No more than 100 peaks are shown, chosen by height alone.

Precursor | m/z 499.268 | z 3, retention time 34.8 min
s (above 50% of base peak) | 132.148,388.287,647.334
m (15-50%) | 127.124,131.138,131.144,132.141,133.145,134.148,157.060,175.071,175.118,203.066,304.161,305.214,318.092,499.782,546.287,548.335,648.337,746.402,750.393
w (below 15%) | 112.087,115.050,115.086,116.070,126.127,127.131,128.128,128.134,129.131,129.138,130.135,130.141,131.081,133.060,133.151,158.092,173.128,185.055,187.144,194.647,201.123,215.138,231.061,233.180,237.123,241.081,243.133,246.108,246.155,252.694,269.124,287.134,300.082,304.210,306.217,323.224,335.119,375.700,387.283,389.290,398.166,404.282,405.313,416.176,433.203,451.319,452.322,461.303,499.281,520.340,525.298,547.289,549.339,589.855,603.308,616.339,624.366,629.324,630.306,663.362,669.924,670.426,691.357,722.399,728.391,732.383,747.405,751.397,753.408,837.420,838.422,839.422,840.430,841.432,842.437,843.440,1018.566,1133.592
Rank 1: SDDK[TMTpro]VTLEER (very strong, 99%)
PTMs: a TMTpro tag on K4 | Formula: C56[13C]7H107N15[15N]2O24 | Calculated mass: 1494.7850 Da | Explained intensity: 73% | Bonds covered: 8 of 9 | Neutral mass: 1494.782 Da | Residues whose order the peaks leave open: S1-D2
Peak assignments: 175.118 = y1+, 304.161 = y2+, 433.203 = y3+, 546.287 = y4+, 647.334 = y5+, 746.402 = y6+, 589.855 = y7++, 203.066 = b2+, 318.092 = b3+, 750.393 = b4+, 375.700 = b4++, 158.092 = y1-NH3+, 287.134 = y2-NH3+, 416.176 = y3-NH3+, 629.324 = y5-H2O+, 630.306 = y5-NH3+, 728.391 = y6-H2O+, 185.055 = b2-H2O+, 300.082 = b3-H2O+, 732.383 = b4-H2O+, 175.071 = a2+, 722.399 = a4+, 173.128 = int(VT-CO), 187.144 = int(TL-CO), 201.123 = int(VT), 215.138 = int(TL), 231.061 = int(DD), 243.133 = int(LE), 520.340 = int(DK[TMTpro]-CO), 548.335 = int(DK[TMTpro]), 663.362 = int(DDK[TMTpro]), 112.087 = R-NH3 immonium, 305.214 = tag ion, 126.127 = reporter, 127.124 = reporter, 127.131 = reporter, 128.128 = reporter, 128.134 = reporter, 129.131 = reporter, 129.138 = reporter, 130.135 = reporter, 130.141 = reporter, 131.138 = reporter, 131.144 = reporter, 132.141 = reporter, 132.148 = reporter, 133.145 = reporter, 133.151 = reporter, 134.148 = reporter, 306.217 = tag ion iso1, 547.289 = y4+ iso1, 549.339 = int(DK[TMTpro]) iso1, 648.337 = y5+ iso1, 747.405 = y6+ iso1, 751.397 = b4+ iso1

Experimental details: This one is from Homo sapiens. Enzymatic digestion was performed using trypsin. Data were collected with HCD fragmentation on Orbitrap Exploris 480.